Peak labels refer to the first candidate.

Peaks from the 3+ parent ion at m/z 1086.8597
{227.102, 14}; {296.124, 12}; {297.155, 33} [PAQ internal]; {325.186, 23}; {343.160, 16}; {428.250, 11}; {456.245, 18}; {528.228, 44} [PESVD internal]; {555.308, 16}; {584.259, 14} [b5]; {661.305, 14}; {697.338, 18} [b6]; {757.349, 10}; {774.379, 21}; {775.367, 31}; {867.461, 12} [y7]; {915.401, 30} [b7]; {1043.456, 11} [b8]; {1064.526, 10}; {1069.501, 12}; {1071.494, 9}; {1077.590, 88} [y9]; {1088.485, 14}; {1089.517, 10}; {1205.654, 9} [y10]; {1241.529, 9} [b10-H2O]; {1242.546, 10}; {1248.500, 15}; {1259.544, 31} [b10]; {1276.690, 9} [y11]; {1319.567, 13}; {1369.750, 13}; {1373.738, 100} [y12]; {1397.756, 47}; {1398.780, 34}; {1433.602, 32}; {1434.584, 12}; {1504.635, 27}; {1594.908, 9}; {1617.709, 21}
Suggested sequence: IPEDEIW[Dioxidation]QSEPESVDVPAQPITTTFLER
Probability: 40%

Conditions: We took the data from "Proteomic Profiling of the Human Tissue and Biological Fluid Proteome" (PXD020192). Sample source (organism): Homo sapiens. Peptides were produced with trypsin as the protease. The peptide ions were fragmented by HCD; the mass spectrometer was Q Exactive HF.